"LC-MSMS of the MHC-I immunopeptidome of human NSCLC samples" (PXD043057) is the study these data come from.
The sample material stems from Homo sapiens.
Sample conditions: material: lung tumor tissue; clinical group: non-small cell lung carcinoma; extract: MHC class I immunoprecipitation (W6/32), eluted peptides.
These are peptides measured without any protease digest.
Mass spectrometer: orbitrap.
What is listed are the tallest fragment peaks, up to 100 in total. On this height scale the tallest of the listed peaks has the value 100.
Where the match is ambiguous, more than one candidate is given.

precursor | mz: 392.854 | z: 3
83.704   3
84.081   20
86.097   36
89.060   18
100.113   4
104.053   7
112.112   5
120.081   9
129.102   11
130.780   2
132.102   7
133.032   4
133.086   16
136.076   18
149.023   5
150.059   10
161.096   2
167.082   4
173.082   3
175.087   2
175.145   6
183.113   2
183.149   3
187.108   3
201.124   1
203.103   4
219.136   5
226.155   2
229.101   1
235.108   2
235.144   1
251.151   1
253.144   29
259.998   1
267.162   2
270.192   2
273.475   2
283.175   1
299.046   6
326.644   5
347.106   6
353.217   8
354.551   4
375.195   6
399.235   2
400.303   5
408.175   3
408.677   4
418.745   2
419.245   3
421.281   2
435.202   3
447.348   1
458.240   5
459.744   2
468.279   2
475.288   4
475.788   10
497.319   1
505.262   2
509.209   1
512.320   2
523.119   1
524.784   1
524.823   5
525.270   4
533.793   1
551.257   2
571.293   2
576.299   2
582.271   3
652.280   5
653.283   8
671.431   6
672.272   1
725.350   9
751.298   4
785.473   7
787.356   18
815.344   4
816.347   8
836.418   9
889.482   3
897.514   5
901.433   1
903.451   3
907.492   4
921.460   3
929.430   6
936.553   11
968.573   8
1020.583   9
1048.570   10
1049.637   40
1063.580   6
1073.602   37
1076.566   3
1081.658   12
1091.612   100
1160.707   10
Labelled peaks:
  150.059 y1
  525.270 y4
  652.280 b5
  326.644 b5^2
  815.344 b6
  408.175 b6^2
  203.103 b3-NH3^2
  86.097 immonium L/I
  104.053 immonium M
  136.076 immonium Y
Candidate: QRHDDYLVM, 80%
Measured neutral mass: 1175.540 Da